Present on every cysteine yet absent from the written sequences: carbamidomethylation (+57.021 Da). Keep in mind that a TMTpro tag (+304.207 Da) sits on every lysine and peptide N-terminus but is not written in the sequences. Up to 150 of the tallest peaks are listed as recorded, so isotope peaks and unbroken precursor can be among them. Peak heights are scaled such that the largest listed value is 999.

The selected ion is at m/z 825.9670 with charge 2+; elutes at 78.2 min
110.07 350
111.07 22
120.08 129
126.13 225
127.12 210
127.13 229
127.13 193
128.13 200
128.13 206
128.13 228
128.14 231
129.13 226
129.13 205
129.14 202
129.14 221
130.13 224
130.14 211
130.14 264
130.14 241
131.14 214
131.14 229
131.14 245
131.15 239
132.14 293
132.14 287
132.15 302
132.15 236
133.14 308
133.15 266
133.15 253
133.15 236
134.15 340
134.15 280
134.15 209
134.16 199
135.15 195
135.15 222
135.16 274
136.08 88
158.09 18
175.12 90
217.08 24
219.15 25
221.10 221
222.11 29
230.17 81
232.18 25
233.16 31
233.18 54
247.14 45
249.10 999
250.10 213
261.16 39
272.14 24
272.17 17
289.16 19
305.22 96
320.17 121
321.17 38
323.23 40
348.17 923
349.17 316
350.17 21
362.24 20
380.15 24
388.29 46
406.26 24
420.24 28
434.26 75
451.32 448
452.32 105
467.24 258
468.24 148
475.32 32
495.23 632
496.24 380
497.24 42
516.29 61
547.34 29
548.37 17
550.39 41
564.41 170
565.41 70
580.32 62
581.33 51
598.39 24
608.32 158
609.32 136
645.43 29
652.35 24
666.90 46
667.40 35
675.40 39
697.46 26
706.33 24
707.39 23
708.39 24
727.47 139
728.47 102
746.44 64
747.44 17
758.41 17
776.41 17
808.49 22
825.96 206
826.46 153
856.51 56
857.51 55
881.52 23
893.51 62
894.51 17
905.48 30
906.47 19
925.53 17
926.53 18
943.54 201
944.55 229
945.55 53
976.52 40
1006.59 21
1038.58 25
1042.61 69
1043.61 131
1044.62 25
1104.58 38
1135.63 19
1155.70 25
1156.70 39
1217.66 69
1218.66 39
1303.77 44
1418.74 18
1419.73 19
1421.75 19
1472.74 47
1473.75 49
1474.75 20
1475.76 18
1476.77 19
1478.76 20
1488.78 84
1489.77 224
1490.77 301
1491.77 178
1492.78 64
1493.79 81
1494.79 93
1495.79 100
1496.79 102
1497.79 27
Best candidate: ELQAFLEQVNR
Probability correct: 0.90
PTMs: only the fixed ones; Formula: C67[13C]7H120N18[15N]2O22; Calculated mass: 1649.9062 Da; Error: +8.0 ppm; Matched intensity: 50%; Taxon: Homo sapiens; Measured neutral mass: 1649.919 Da; Order not shown by the fragments: Q8-V9
Peak assignments:
m/z 175.12: y1
m/z 289.16: y2
m/z 516.29: y4
m/z 758.41: y6
m/z 905.48: y7
m/z 976.52: y8
m/z 1104.58: y9
m/z 1217.66: y10
m/z 434.26: b1
m/z 547.34: b2
m/z 675.40: b3
m/z 746.44: b4
m/z 893.51: b5
m/z 1006.59: b6
m/z 1135.63: b7
m/z 158.09: y1-17
m/z 272.14: y2-17
m/z 406.26: a1
m/z 825.96: precursor^2
m/z 120.08: F immonium
m/z 305.22: tag ion
m/z 126.13: reporter
m/z 127.12: reporter
m/z 127.13: reporter
m/z 127.13: reporter
m/z 128.13: reporter
m/z 128.13: reporter
m/z 128.13: reporter
m/z 128.14: reporter
m/z 129.13: reporter
m/z 129.13: reporter
m/z 129.14: reporter
m/z 129.14: reporter
m/z 130.13: reporter
m/z 130.14: reporter
m/z 130.14: reporter
m/z 130.14: reporter
m/z 131.14: reporter
m/z 131.14: reporter
m/z 131.14: reporter
m/z 131.15: reporter
m/z 132.14: reporter
m/z 132.14: reporter
m/z 132.15: reporter
m/z 132.15: reporter
m/z 133.14: reporter
m/z 133.15: reporter
m/z 133.15: reporter
m/z 133.15: reporter
m/z 134.15: reporter
m/z 134.15: reporter
m/z 134.15: reporter
m/z 134.16: reporter
m/z 135.15: reporter
m/z 135.15: reporter
m/z 135.16: reporter
m/z 747.44: b4 iso1
m/z 826.46: precursor^2 iso1
m/z 894.51: b5 iso1
m/z 1218.66: y10 iso1

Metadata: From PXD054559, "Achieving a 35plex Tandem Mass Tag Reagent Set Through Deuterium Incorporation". Species: Homo sapiens. The sample: material: cells. Digested with trypsin. Fragmentation type: HCD.